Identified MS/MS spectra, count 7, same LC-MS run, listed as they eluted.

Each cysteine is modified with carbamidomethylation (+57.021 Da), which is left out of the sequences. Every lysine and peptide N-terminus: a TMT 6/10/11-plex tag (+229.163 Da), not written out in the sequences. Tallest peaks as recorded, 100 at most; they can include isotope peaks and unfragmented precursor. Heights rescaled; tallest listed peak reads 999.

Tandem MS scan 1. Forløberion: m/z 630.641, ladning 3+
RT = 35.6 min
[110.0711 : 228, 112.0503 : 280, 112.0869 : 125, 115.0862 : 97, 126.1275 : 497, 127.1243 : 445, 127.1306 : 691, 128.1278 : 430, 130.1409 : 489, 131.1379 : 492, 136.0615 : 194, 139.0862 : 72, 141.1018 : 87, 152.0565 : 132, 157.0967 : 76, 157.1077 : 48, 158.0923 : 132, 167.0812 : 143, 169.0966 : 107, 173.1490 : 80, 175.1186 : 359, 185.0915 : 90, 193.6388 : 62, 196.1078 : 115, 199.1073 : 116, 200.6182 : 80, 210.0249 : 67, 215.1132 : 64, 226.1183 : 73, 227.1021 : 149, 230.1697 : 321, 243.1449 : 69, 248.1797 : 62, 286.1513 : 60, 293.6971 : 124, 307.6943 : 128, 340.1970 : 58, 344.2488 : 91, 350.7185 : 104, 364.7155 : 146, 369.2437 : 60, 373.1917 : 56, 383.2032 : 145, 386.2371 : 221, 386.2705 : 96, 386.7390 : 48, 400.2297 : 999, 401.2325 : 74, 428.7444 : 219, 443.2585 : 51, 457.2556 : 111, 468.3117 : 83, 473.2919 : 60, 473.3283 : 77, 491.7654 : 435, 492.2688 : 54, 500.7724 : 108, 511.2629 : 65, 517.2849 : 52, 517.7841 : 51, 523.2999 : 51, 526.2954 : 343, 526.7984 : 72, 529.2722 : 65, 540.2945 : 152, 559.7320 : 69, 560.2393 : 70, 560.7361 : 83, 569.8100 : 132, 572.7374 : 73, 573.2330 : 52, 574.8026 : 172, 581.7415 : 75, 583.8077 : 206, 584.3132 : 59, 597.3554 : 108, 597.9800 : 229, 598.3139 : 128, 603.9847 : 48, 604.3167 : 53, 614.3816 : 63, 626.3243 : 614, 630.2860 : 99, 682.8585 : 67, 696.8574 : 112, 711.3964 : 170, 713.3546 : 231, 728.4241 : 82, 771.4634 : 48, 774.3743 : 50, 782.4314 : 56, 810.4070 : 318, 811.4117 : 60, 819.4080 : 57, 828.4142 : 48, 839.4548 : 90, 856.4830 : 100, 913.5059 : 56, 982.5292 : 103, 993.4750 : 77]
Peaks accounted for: 175.1186 (y1 +R); 400.2297 (y4 +PAG); 200.6182 (y4^2); 529.2722 (y5 +E); 626.3243 (y6 +P); 713.3546 (y7 +S); 810.4070 (y8 +P); 581.7415 (y12^2); 386.2705 (b1 +R); 193.6388 (b1^2); 614.3816 (b3 +VE); 307.6943 (b3^2); 728.4241 (b4 +N); 364.7155 (b4^2); 856.4830 (b6 +AG); 428.7444 (b6^2); 913.5059 (b7 +G); 457.2556 (b7^2); 157.1077 (y1-H2O); 158.0923 (y1-NH3); 215.1132 (y2-NH3); 286.1513 (y3-NH3); 383.2032 (y4-NH3); 511.2629 (y5-H2O); 993.4750 (y11-H3PO4); 572.7374 (y12-H2O^2); 468.3117 (b2-NH3); 597.3554 (b3-NH3); 711.3964 (b4-NH3); 782.4314 (b5-NH3); 839.4548 (b6-NH3); 982.5292 (b8-H3PO4); 491.7654 (b8-H3PO4^2); 540.2945 (b9-H3PO4^2); 583.8077 (b10-H3PO4^2); 696.8574 (b12-H3PO4^2); 597.9800 (prec-H3PO4^3); 141.1018 (int. PA-CO); 157.0967 (int. PS-CO); 167.0812 (int. PS-H2O); 169.0966 (int. PA); 185.0915 (int. PS); 199.1073 (int. PE-CO); 226.1183 (int. PAG); 227.1021 (int. PE); 112.0869 (imm R-NH3); 230.1697 (cleaved tag); 126.1275 (tag reporter); 127.1243 (tag reporter); 127.1306 (tag reporter); 128.1278 (tag reporter); 130.1409 (tag reporter); 131.1379 (tag reporter); 401.2325 (y4 isotope); 492.2688 (b8-H3PO4^2 isotope); 584.3132 (b10-H3PO4^2 isotope); 598.3139 (prec-H3PO4^3 isotope); 811.4117 (y8 isotope)
Plausible peptides:
1) RVENAGGS[Phospho]PSPEPAGR (0.99)
Modifications: phosphorylation on S8; Theoretical neutral mass: 1888.8995 Da; Species: Homo sapiens; Measured neutral mass: 1888.901 Da

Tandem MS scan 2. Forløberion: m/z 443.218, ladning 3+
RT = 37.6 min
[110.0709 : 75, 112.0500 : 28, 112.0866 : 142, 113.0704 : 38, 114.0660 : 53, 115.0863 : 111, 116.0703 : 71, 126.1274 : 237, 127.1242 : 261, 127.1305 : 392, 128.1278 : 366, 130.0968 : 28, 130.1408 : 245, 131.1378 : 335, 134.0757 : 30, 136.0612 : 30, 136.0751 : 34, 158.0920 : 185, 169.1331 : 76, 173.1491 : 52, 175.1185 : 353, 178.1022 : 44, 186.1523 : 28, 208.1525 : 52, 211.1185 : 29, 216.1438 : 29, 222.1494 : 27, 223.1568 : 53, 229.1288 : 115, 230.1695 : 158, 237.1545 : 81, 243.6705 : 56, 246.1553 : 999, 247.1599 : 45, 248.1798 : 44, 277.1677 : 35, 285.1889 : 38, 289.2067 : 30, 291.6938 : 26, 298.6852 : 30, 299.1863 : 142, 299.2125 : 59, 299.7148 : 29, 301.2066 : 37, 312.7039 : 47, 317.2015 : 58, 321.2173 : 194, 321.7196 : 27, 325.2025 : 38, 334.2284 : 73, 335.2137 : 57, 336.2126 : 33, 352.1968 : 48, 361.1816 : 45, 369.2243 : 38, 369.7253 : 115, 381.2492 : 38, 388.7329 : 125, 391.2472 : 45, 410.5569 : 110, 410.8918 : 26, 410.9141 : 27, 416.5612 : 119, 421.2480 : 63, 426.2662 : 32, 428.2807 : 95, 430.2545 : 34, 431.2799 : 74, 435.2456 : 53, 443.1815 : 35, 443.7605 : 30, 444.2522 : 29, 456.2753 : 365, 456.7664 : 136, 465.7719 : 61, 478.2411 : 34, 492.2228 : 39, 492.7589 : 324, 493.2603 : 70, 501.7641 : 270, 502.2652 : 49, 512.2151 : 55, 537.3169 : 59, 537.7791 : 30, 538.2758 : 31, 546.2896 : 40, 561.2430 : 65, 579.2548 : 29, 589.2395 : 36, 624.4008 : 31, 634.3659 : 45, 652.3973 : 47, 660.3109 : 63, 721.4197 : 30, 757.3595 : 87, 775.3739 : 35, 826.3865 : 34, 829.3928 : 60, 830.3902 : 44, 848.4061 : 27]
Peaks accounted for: 175.1185 (y1 +R); 246.1553 (y2 +A); 361.1816 (y3 +D); 492.2228 (y4 +M); 317.2015 (b1 +S); 237.1545 (b2^2 +R); 335.2137 (b4^2 +PV); 158.0920 (y1-NH3); 229.1288 (y2-NH3); 561.2430 (y5-H3PO4); 660.3109 (y6-H3PO4); 757.3595 (y7-H3PO4); 456.2753 (b2-NH3); 277.1677 (b3-NH3^2); 652.3973 (b4-NH3); 369.7253 (b5-H3PO4^2); 435.2456 (b6-H3PO4^2); 492.7589 (b7-H3PO4^2); 289.2067 (a1); 410.5569 (prec-H3PO4^3); 112.0866 (imm R-NH3); 230.1695 (cleaved tag); 126.1274 (tag reporter); 127.1242 (tag reporter); 127.1305 (tag reporter); 128.1278 (tag reporter); 130.1408 (tag reporter); 131.1378 (tag reporter); 247.1599 (y2 isotope); 410.8918 (prec-H3PO4^3 isotope); 493.2603 (b7-H3PO4^2 isotope)
Plausible peptides:
1) SRPVS[Phospho]MDAR (0.99)
Modifications: phosphorylation on S5; Theoretical neutral mass: 1326.6318 Da; Species: Homo sapiens; Measured neutral mass: 1326.632 Da

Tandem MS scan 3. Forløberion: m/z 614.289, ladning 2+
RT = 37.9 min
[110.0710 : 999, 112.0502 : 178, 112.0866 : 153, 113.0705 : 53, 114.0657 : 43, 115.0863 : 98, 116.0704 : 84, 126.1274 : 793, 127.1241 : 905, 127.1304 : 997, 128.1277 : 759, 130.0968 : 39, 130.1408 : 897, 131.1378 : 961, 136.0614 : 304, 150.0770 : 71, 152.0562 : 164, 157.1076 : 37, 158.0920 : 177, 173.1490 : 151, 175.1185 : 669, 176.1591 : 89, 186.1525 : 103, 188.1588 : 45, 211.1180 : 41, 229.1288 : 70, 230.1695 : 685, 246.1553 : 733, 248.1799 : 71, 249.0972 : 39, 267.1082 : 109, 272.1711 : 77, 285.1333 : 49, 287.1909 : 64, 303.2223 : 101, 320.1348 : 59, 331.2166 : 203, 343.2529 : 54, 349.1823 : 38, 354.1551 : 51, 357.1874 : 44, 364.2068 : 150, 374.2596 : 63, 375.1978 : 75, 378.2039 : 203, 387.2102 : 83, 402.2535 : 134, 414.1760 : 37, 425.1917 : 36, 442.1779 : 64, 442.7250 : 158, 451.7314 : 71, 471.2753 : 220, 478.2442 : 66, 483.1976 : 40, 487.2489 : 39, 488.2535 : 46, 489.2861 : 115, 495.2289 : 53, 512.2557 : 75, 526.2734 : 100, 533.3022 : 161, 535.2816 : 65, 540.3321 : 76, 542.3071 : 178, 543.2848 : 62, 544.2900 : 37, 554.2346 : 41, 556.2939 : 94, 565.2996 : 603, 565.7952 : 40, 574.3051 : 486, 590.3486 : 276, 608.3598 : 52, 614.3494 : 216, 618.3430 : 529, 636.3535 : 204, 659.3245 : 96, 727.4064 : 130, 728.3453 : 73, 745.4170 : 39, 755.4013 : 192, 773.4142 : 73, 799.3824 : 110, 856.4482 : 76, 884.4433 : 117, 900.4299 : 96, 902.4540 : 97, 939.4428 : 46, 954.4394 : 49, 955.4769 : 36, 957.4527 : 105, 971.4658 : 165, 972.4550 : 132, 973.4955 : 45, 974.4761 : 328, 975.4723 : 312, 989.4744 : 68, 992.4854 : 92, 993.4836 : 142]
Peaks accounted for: 175.1185 (y1 +R); 246.1553 (y2 +A); 375.1978 (y3 +E); 512.2557 (y4 +H); 659.3245 (y5 +F); 331.2166 (b1 +T); 402.2535 (b2 +A); 157.1076 (y1-H2O); 158.0920 (y1-NH3); 229.1288 (y2-NH3); 357.1874 (y3-H2O); 495.2289 (y4-NH3); 728.3453 (y6-H3PO4); 799.3824 (y7-H3PO4); 471.2753 (b3-H3PO4); 618.3430 (b4-H3PO4); 755.4013 (b5-H3PO4); 378.2039 (b5-H3PO4^2); 884.4433 (b6-H3PO4); 442.7250 (b6-H3PO4^2); 955.4769 (b7-H3PO4); 478.2442 (b7-H3PO4^2); 303.2223 (a1); 374.2596 (a2); 565.2996 (prec-H3PO4^2); 249.0972 (int. HE-H2O); 267.1082 (int. HE); 285.1333 (int. FH); 414.1760 (int. FHE); 110.0710 (imm H); 112.0866 (imm R-NH3); 230.1695 (cleaved tag); 126.1274 (tag reporter); 127.1241 (tag reporter); 127.1304 (tag reporter); 128.1277 (tag reporter); 130.1408 (tag reporter); 131.1378 (tag reporter)
Plausible peptides:
1) TAS[Phospho]FHEAR (0.99)
Modifications: phosphorylation on S3; Theoretical neutral mass: 1226.5648 Da; Species: Homo sapiens; Measured neutral mass: 1226.563 Da

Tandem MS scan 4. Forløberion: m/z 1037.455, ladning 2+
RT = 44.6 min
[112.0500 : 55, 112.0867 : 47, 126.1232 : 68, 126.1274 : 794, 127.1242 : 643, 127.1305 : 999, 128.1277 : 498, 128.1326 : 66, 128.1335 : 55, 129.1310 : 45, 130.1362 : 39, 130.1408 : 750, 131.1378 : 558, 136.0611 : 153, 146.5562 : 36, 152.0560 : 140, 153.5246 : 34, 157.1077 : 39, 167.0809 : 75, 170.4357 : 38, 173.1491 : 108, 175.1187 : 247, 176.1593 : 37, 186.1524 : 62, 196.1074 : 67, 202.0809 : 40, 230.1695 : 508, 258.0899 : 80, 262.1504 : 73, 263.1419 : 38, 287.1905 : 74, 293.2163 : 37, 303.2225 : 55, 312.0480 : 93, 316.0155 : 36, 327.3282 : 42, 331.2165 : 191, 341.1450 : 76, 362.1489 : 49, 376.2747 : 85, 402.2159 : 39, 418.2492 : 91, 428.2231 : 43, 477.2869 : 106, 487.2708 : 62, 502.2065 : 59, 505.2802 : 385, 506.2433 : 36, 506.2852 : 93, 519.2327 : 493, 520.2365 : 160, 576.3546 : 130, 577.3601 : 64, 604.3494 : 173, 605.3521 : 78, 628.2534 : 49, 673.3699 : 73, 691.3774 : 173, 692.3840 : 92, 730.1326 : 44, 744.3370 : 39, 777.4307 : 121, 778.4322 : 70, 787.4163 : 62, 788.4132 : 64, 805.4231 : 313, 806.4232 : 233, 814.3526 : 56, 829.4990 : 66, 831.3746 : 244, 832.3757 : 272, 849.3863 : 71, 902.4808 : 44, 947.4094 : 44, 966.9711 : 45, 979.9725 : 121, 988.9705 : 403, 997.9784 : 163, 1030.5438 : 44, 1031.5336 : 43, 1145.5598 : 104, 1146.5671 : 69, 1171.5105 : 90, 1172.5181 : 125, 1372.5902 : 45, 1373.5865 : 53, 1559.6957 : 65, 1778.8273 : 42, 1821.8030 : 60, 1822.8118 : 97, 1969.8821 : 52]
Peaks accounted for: 175.1187 (y1 +R); 262.1504 (y2 +S); 519.2327 (y4 +PC); 331.2165 (b1 +T); 418.2492 (b2 +S); 505.2802 (b3 +S); 604.3494 (b4 +V); 691.3774 (b5 +S); 805.4231 (b6 +N); 902.4808 (b7 +P); 1145.5598 (b9 +QD); 157.1077 (y1-H2O); 502.2065 (y4-NH3); 744.3370 (y7-H3PO4); 831.3746 (y8-H3PO4); 1171.5105 (y11-H3PO4); 1372.5902 (y13-H3PO4); 487.2708 (b3-H2O); 673.3699 (b5-H2O); 787.4163 (b6-H2O); 303.2225 (a1); 477.2869 (a3); 576.3546 (a4); 777.4307 (a6); 202.0809 (int. SN); 258.0899 (int. PC); 341.1450 (int. PQD); 112.0867 (imm R-NH3); 230.1695 (cleaved tag); 126.1232 (tag reporter); 126.1274 (tag reporter); 127.1242 (tag reporter); 127.1305 (tag reporter); 128.1277 (tag reporter); 128.1326 (tag reporter); 128.1335 (tag reporter); 129.1310 (tag reporter); 130.1362 (tag reporter); 130.1408 (tag reporter); 131.1378 (tag reporter); 506.2852 (b3 isotope); 520.2365 (y4 isotope); 577.3601 (a4 isotope); 605.3521 (b4 isotope); 692.3840 (b5 isotope); 778.4322 (a6 isotope); 806.4232 (b6 isotope); 1146.5671 (b9 isotope); 1172.5181 (y11-H3PO4 isotope); 1373.5865 (y13-H3PO4 isotope)
Plausible peptides:
1) TSSVSNPQDSVGS[Phospho]PCSR (0.95)
Modifications: phosphorylation on S13; Theoretical neutral mass: 2072.9037 Da; Species: Homo sapiens; Measured neutral mass: 2072.895 Da

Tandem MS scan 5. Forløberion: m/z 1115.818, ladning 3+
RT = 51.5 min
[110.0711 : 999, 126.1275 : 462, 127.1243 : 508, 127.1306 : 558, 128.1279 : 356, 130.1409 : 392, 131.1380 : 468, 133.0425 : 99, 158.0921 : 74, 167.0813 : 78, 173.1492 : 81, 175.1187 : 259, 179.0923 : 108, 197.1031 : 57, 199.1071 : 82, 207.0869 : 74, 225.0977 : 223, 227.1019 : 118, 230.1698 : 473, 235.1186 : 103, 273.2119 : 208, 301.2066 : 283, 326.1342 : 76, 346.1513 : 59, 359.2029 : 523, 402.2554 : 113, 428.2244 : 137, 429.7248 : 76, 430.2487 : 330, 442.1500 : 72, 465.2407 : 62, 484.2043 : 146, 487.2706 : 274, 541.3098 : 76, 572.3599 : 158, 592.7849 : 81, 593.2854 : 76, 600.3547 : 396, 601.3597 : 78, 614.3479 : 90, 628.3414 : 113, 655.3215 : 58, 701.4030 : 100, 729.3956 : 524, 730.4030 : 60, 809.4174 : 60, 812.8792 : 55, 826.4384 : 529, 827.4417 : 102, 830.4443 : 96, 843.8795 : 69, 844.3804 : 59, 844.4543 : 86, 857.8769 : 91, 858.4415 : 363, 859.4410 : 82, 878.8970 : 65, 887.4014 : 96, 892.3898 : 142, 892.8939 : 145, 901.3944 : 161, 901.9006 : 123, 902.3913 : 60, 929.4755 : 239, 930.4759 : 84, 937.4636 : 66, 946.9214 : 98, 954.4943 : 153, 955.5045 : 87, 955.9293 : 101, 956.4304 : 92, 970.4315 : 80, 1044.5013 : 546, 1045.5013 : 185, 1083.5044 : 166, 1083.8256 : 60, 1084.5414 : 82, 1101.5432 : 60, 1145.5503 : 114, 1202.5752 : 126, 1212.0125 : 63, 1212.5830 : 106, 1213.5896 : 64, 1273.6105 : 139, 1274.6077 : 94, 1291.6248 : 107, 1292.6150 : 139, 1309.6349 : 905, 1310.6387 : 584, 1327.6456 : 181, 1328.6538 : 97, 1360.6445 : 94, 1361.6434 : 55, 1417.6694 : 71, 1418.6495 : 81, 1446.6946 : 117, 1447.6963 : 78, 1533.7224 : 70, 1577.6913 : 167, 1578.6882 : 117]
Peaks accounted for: 175.1187 (y1 +R); 359.2029 (y3 +PS); 301.2066 (b1 +A); 430.2487 (b2 +E); 487.2706 (b3 +G); 600.3547 (b4 +L); 729.3956 (b5 +E); 858.4415 (b6 +E); 929.4755 (b7 +A); 1044.5013 (b8 +D); 1145.5503 (b9 +T); 1202.5752 (b10 +G); 1273.6105 (b11 +A); 1360.6445 (b12 +S); 1417.6694 (b13 +G); 1577.6913 (b14 +C); 857.8769 (b15^2 +H); 901.3944 (b16^2 +S); 158.0921 (y1-NH3); 428.2244 (y4-H3PO4); 541.3098 (y5-H3PO4); 628.3414 (y6-H3PO4); 826.4384 (y8-H3PO4); 954.4943 (y9-H3PO4); 1212.5830 (y11-H3PO4); 1309.6349 (y12-H3PO4); 655.3215 (y12-H3PO4^2); 1446.6946 (y13-H3PO4); 1533.7224 (y14-H3PO4); 892.3898 (b16-H2O^2); 273.2119 (a1); 402.2554 (a2); 572.3599 (a4); 701.4030 (a5); 830.4443 (a6); 197.1031 (int. HS-CO); 199.1071 (int. PT); 207.0869 (int. HS-H2O); 225.0977 (int. HS); 227.1019 (int. PE); 235.1186 (int. HP); 442.1500 (int. SGCH); 484.2043 (int. PEEQ); 110.0711 (imm H); 133.0425 (imm C(cam)); 230.1698 (cleaved tag); 126.1275 (tag reporter); 127.1243 (tag reporter); 127.1306 (tag reporter); 128.1279 (tag reporter); 130.1409 (tag reporter); 131.1380 (tag reporter); 601.3597 (b4 isotope); 730.4030 (b5 isotope); 827.4417 (y8-H3PO4 isotope); 859.4410 (b6 isotope); 892.8939 (b16-H2O^2 isotope); 901.9006 (b16^2 isotope); 930.4759 (b7 isotope); 955.5045 (y9-H3PO4 isotope); 1045.5013 (b8 isotope); 1213.5896 (y11-H3PO4 isotope); 1274.6077 (b11 isotope); 1310.6387 (y12-H3PO4 isotope); 1361.6434 (b12 isotope); 1447.6963 (y13-H3PO4 isotope); 1578.6882 (b14 isotope)
Plausible peptides:
1) AEGLEEADTGASGCHSHPEEQPTSIS[Phospho]PSR (0.99)
Modifications: phosphorylation on S26; Theoretical neutral mass: 3344.4455 Da; Species: Homo sapiens; Measured neutral mass: 3344.432 Da

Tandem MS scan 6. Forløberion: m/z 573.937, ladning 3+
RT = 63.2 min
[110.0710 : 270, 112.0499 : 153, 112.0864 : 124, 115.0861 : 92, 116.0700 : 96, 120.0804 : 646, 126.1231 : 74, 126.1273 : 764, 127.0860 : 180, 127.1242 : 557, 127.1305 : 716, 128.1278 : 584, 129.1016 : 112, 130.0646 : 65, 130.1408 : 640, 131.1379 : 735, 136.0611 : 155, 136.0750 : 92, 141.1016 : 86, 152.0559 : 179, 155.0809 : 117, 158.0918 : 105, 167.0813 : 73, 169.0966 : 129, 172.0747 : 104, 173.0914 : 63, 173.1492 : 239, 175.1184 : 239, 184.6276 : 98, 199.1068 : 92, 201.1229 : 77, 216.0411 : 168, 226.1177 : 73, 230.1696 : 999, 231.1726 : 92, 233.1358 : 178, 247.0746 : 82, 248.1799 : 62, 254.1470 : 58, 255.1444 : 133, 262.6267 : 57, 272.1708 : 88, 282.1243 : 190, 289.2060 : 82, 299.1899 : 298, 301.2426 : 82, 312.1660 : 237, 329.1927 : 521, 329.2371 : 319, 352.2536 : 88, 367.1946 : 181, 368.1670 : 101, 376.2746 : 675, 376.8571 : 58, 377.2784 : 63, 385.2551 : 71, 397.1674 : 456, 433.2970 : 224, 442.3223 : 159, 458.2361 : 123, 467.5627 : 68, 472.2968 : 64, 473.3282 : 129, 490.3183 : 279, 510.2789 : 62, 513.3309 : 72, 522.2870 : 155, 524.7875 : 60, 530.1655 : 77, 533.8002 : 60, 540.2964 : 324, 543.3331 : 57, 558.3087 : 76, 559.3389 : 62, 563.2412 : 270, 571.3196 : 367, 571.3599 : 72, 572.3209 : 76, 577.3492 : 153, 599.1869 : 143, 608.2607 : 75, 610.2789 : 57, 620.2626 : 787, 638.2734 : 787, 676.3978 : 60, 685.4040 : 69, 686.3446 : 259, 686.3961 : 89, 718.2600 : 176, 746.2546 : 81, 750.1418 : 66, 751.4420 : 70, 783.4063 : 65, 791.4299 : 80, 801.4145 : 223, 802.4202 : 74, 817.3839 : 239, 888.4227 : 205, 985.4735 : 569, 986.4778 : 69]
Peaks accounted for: 175.1184 (y1 +R); 272.1708 (y2 +P); 329.1927 (y3 +G); 458.2361 (y4 +E); 571.3196 (y5 +L); 686.3446 (y6 +D); 817.3839 (y7 +M); 888.4227 (y8 +A); 985.4735 (y9 +P); 397.1674 (b1 +S[Phospho]); 638.2734 (b4 +PSG); 158.0918 (y1-NH3); 255.1444 (y2-NH3); 312.1660 (y3-NH3); 563.2412 (b3-H2O); 540.2964 (b4-H3PO4); 620.2626 (b4-H2O); 610.2789 (a4); 112.0864 (imm R-NH3); 230.1696 (cleaved tag); 126.1231 (tag reporter); 126.1273 (tag reporter); 127.1242 (tag reporter); 127.1305 (tag reporter); 128.1278 (tag reporter); 130.1408 (tag reporter); 131.1379 (tag reporter); 231.1726 (cleaved tag isotope); 572.3209 (y5 isotope); 986.4778 (y9 isotope)
Plausible peptides:
1) S[Phospho]PSGPPAMDLEGPR (0.99)
Modifications: phosphorylation on S1; Theoretical neutral mass: 1718.7902 Da; Species: Homo sapiens; Measured neutral mass: 1718.789 Da

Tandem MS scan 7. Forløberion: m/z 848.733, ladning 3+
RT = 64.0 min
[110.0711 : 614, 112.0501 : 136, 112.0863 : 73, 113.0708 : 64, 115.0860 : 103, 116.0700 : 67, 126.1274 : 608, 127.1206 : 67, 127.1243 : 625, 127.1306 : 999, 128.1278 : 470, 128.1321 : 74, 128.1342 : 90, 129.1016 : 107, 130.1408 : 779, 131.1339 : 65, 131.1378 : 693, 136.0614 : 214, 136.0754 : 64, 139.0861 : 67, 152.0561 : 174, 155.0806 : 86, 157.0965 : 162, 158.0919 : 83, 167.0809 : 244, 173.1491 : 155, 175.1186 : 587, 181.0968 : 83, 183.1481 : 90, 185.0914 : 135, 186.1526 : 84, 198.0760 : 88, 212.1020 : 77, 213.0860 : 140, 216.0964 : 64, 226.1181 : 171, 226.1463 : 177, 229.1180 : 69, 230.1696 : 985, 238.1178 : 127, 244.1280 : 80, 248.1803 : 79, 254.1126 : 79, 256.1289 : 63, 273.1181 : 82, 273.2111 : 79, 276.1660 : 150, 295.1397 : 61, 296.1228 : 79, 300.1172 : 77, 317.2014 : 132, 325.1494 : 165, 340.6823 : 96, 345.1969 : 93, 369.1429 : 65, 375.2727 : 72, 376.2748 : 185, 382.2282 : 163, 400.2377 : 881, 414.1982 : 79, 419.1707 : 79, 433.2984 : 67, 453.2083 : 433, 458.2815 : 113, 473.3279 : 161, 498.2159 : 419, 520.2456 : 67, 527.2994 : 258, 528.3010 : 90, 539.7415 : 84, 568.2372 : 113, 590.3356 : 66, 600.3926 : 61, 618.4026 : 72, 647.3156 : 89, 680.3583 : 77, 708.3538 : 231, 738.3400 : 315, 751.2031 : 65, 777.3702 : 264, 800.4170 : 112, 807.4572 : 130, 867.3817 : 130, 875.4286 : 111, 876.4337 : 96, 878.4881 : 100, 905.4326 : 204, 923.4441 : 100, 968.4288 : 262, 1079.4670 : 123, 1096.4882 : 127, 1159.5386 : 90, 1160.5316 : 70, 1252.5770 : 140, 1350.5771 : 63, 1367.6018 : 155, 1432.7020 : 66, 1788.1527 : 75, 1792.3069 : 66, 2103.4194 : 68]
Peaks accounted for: 175.1186 (y1 +R); 453.2083 (y3 +YD); 568.2372 (y4 +D); 738.3400 (y6 +GL); 867.3817 (y7 +E); 968.4288 (y8 +T); 1096.4882 (y9 +Q); 1252.5770 (y11 +GV); 317.2014 (b1 +S); 498.2159 (b2 +T[Phospho]); 708.3538 (b4 +PL); 923.4441 (b6 +SQ); 158.0919 (y1-NH3); 273.1181 (y2-NH3); 1079.4670 (y9-NH3); 539.7415 (y9-H2O^2); 400.2377 (b2-H3PO4); 777.3702 (b5-H2O); 905.4326 (b6-H2O); 680.3583 (a4); 238.1178 (int. PSA-H2O); 256.1289 (int. PSA); 112.0863 (imm R-NH3); 136.0754 (imm Y); 230.1696 (cleaved tag); 126.1274 (tag reporter); 127.1206 (tag reporter); 127.1243 (tag reporter); 127.1306 (tag reporter); 128.1278 (tag reporter); 128.1321 (tag reporter); 128.1342 (tag reporter); 130.1408 (tag reporter); 131.1339 (tag reporter); 131.1378 (tag reporter)
Plausible peptides:
1) ST[Phospho]PLSQPSANGVQTEGLDYDR (0.99)
Modifications: phosphorylation on T2; Theoretical neutral mass: 2543.1744 Da; Species: Homo sapiens; Measured neutral mass: 2543.177 Da

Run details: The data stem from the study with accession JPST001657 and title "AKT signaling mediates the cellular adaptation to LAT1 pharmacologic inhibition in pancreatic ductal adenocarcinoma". The biological source of the sample is Homo sapiens. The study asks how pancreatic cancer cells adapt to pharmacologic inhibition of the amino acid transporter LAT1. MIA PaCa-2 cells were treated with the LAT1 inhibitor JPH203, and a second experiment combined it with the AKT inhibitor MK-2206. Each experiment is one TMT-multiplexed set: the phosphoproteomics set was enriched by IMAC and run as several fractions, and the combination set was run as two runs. The peptides come from proteins digested with trypsin. Mass spectrometer used: Q Exactive.